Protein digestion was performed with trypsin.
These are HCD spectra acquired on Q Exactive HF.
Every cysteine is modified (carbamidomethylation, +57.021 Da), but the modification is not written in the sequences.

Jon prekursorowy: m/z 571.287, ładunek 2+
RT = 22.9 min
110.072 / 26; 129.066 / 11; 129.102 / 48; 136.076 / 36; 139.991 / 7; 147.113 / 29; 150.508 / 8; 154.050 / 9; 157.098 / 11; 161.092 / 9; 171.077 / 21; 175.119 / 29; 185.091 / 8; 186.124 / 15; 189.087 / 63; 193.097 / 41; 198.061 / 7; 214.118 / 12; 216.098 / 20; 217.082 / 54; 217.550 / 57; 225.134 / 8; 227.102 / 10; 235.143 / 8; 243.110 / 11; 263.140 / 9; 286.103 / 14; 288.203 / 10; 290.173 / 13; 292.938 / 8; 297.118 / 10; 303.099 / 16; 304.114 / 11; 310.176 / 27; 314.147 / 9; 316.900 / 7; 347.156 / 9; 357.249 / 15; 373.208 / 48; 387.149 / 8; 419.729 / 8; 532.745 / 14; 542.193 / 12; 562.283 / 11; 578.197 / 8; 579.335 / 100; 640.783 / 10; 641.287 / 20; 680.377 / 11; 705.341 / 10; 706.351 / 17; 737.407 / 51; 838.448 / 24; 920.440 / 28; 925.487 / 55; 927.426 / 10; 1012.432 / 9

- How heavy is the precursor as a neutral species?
  Take the m/z, subtract 1.00728, multiply what remains by 2, and you get 1140.559 Da.

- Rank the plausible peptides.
  SESTGTPGHLR
Assignment confidence: confident, 99%

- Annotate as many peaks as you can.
  * 175.119 = y1
* 288.203 = y2
* 579.335 = y5
* 290.173 = y5++
* 680.377 = y6
* 737.407 = y7
* 838.448 = y8
* 419.729 = y8++
* 925.487 = y9
* 217.082 = b2
* 304.114 = b3
* 286.103 = b3-H2O
* 387.149 = b4-H2O
* 189.087 = a2
* 562.283 = p-H2O++
* 347.156 = internal-STGT
* 110.072 = Imm-H

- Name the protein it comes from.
  Oxidation resistance protein 1 (OXR1, Q8N573), residues 386 to 396.

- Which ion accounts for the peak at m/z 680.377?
  m/z 680.377 corresponds to y6, i.e. the last 6 residues (TPGHLR), charge 1+.

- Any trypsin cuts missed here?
  No missed cleavages.

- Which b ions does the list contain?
  b2 and b3.